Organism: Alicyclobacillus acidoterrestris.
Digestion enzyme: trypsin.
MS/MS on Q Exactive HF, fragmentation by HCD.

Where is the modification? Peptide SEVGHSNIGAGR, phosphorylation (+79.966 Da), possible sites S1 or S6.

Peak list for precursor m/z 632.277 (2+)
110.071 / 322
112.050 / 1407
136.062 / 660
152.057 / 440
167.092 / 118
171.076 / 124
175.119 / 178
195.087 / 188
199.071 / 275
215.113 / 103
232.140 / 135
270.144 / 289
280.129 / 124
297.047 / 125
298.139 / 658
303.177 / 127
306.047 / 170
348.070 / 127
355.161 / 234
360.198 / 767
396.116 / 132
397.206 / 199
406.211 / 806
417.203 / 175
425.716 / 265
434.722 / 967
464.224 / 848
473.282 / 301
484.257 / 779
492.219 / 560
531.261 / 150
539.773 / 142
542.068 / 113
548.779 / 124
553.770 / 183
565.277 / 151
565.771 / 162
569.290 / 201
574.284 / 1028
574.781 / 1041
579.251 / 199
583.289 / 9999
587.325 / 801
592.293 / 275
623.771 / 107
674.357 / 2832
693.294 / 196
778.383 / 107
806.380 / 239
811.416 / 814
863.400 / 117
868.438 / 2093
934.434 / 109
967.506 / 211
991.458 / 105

Modification site S1, peptide S(+79.97)EVGHSNIGAGR. y9²⁺ at 434.722, y7 at 674.357 and y9 at 868.438: consistent with S1, not with S6.

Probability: 99%
Ion assignments:
* 175.119 = y1 +R
* 232.140 = y2 +G
* 303.177 = y3 +A
* 360.198 = y4 +G
* 473.282 = y5 +I
* 587.325 = y6 +N
* 674.357 = y7 +S
* 811.416 = y8 +H
* 406.211 = y8²⁺
* 868.438 = y9 +G
* 434.722 = y9²⁺
* 967.506 = y10 +V
* 484.257 = y10²⁺
* 548.779 = y11²⁺ +E
* 297.047 = b2 +S(+79.97)E
* 396.116 = b3 +V
* 215.113 = y2-NH3
* 397.206 = y8-H2O²⁺
* 425.716 = y9-H2O²⁺
* 539.773 = y11-H2O²⁺
* 199.071 = b2-H3PO4
* 298.139 = b3-H3PO4
* 355.161 = b4-H3PO4
* 492.219 = b5-H3PO4
* 579.251 = b6-H3PO4
* 693.294 = b7-H3PO4
* 806.380 = b8-H3PO4
* 863.400 = b9-H3PO4
* 934.434 = b10-H3PO4
* 991.458 = b11-H3PO4
* 583.289 = prec-H3PO4²⁺
* 167.092 = int(GH-CO)
* 195.087 = int(GH)
* 110.071 = immonium H